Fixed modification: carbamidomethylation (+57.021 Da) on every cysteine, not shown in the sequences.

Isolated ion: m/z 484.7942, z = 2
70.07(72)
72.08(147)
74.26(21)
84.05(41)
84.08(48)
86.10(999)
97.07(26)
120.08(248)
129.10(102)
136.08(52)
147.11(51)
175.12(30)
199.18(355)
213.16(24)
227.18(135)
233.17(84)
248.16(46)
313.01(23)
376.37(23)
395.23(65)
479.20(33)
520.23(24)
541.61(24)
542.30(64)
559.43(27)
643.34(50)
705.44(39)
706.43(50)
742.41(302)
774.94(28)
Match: ILVTFFTK (99%)
Modifications: none
Bond coverage: 6 of 7
From protein: DNA 3'-5' helicase II (DT376_02095, A0A367MH91)
Location: 252-259
Organism: Pseudomonas aeruginosa
Neutral mass: 967.574 Da
Residues the ladder does not order: none
Matched peaks: 86.10: L/I immonium; 199.18: a2; 742.41: y6; 120.08: F immonium; 72.08: V immonium; 227.18: b2; 129.10: y1-H2O; 395.23: y3; 542.30: y4; 147.11: y1; 643.34: y5; 84.08: K-NH3 immonium; 248.16: y2; 213.16: int(LV)

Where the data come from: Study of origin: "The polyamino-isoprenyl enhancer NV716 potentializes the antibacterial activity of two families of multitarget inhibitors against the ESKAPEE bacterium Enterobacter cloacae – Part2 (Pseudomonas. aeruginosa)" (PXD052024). Sample source (organism): Pseudomonas aeruginosa BWHPSA046. Protein cleavage by trypsin. The data come from Q Exactive Plus. Where isotope peaks gave a fragment's charge, it was converted to its singly charged m/z.